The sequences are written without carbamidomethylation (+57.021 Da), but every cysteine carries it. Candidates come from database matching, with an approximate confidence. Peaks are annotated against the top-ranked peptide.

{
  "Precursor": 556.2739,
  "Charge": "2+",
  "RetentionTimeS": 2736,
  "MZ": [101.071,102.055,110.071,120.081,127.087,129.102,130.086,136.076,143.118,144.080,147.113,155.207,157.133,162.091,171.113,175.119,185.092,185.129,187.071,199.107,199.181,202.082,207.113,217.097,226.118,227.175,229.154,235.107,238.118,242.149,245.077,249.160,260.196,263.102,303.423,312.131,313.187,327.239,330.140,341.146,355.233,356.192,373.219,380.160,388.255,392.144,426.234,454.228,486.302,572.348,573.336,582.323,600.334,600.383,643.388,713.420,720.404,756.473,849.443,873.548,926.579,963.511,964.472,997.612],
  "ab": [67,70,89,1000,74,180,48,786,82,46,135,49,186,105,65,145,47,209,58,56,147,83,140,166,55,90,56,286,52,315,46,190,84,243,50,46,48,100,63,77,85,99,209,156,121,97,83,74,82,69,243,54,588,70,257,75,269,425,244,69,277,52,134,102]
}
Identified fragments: 175.119 y1, 373.219 y3, 486.302 y4, 573.336 y5, 720.404 y6, 849.443 y7, 964.472 y8, 263.102 b2, 392.144 b3, 356.192 y3-NH3, 235.107 a2, 102.055 Imm-E, 120.081 Imm-F
Top hit: FDEFSLPTR (0.99)
Mods: none
Monoisotopic mass: 1110.5346 Da
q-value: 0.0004
Organism: Mycobacterium tuberculosis
Neutral mass: 1110.533 Da
Looks chimeric with: IAGILAVQAVR (2+, m/z 555.85): 185.129 b2, 242.149 b3, 355.233 b4, 572.348 y5, 643.388 y6, 756.473 y7, 926.579 y9, 997.612 y10

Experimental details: The study covers Homo sapiens and Mycobacterium tuberculosis H37Rv. Sample details: material: exhaled breath condensate; extract: total protein, trypsin digest. The enzyme used for digestion was trypsin. Note that the instrument was Q Exactive HF-X.